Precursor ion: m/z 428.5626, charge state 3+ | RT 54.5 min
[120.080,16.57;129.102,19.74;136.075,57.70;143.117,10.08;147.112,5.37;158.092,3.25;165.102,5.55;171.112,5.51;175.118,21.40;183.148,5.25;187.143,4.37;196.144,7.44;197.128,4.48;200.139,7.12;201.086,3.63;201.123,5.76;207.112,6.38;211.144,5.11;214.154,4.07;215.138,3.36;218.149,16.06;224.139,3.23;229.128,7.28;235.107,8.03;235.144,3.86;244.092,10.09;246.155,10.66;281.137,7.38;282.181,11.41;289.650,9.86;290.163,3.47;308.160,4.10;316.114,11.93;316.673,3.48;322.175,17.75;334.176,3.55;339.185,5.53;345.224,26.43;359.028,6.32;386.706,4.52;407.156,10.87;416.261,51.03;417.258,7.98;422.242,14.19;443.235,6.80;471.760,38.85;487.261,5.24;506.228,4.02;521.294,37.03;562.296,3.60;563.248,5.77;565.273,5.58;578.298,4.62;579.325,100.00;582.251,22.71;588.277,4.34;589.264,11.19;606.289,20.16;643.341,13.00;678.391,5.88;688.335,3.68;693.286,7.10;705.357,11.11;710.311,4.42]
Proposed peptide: AKDQYVYAVAR
Confidence: likely, 70%
Next best: ADKQYVYAVAR (long shot, 25%)
More than one peptide fits the precursor and some of the fragments.
What each peak is, assuming the first:
[120.080,16.57 [n/a];129.102,19.74 [n/a];136.075,57.70 [Y immonium];143.117,10.08 [internal AV-CO];147.112,5.37 [n/a];158.092,3.25 [y1-NH3];165.102,5.55 [n/a];171.112,5.51 [internal AV];175.118,21.40 [y1];183.148,5.25 [n/a];187.143,4.37 [n/a];196.144,7.44 [n/a];197.128,4.48 [n/a];200.139,7.12 [b2];201.086,3.63 [n/a];201.123,5.76 [n/a];207.112,6.38 [internal YA-CO];211.144,5.11 [n/a];214.154,4.07 [n/a];215.138,3.36 [n/a];218.149,16.06 [n/a];224.139,3.23 [n/a];229.128,7.28 [y2-NH3];235.107,8.03 [internal YA];235.144,3.86 [n/a];244.092,10.09 [internal DQ];246.155,10.66 [y2];281.137,7.38 [n/a];282.181,11.41 [n/a];289.650,9.86 [n/a];290.163,3.47 [y5++];308.160,4.10 [n/a];316.114,11.93 [n/a];316.673,3.48 [n/a];322.175,17.75 [n/a];334.176,3.55 [internal VYA];339.185,5.53 [n/a];345.224,26.43 [y3];359.028,6.32 [n/a];386.706,4.52 [n/a];407.156,10.87 [internal DQY];416.261,51.03 [y4];417.258,7.98 [n/a];422.242,14.19 [n/a];443.235,6.80 [n/a];471.760,38.85 [n/a];487.261,5.24 [n/a];506.228,4.02 [n/a];521.294,37.03 [n/a];562.296,3.60 [y5-NH3];563.248,5.77 [n/a];565.273,5.58 [n/a];578.298,4.62 [n/a];579.325,100.00 [y5];582.251,22.71 [n/a];588.277,4.34 [b5-H2O];589.264,11.19 [b5-NH3];606.289,20.16 [b5];643.341,13.00 [n/a];678.391,5.88 [y6];688.335,3.68 [b6-NH3];693.286,7.10 [n/a];705.357,11.11 [b6];710.311,4.42 [n/a]]

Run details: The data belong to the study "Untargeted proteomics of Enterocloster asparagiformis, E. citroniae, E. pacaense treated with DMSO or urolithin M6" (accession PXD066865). Sample conditions: material: cell lysate; treatment: vehicle (DMSO); time: 4 h. The protease used was trypsin. The mass spectrometer used for acquisition was Orbitrap Fusion.